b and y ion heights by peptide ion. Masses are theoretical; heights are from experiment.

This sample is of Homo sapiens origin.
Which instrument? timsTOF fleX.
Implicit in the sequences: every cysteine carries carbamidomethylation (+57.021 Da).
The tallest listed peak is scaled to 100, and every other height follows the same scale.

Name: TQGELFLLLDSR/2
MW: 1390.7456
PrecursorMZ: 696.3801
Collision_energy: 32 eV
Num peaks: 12
287.135 60 b3
416.178 24 b4
490.262 72 y4
603.346 42 y5
676.330 61 b6
716.430 24 y6
789.414 49 b7
863.499 100 y7
976.583 58 y8
1015.582 46 b9
1105.625 55 y9
1162.647 49 y10

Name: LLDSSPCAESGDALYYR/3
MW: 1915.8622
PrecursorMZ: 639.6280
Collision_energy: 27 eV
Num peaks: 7
501.246 47 y3
537.249 100 y9++
572.767 59 y10++
613.319 95 b6
614.330 73 y4
844.387 71 b8
1073.490 40 y9

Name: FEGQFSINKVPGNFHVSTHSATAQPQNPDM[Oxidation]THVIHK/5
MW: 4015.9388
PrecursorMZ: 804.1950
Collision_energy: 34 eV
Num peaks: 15
526.264 86 b9++
575.798 49 b10++
609.267 9 b5
668.327 77 y11++
696.299 20 b6
716.854 57 y12++
734.431 43 y6
783.391 60 b14++
816.402 100 y14++
923.426 33 b8
1093.546 23 y9
1150.589 9 b10
1207.589 44 y10
1229.101 18 b23++
1432.700 65 y12